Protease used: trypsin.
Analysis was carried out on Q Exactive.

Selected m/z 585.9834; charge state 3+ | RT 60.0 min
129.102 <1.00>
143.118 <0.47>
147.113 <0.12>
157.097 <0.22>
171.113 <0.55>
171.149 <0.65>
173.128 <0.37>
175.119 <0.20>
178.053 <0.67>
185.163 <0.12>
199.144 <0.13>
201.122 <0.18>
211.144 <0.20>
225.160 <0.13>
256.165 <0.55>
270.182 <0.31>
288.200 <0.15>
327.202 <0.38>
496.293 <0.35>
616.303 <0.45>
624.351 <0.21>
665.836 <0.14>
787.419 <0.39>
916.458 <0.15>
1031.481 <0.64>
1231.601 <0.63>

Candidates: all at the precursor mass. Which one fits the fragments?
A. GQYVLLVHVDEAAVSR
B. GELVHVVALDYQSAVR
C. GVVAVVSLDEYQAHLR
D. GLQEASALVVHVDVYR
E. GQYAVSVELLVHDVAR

GVVAVVSLDEYQAHLR (C).

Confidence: 99%
Fragment assignments:
ion	m/z
a2	129.102
int. VV-CO	171.149
y8	1031.481
y10	1231.601
b3	256.165
int. VA	171.113
int. VA-CO	143.118
y10++	616.303
y6	787.419
b4	327.202
int. SL-CO	173.128
y4	496.293
int. VVA	270.182
b2	157.097
y5	624.351
y1	175.119
int. SL	201.122
y2	288.200
y7	916.458
y11++	665.836
int. VV	199.144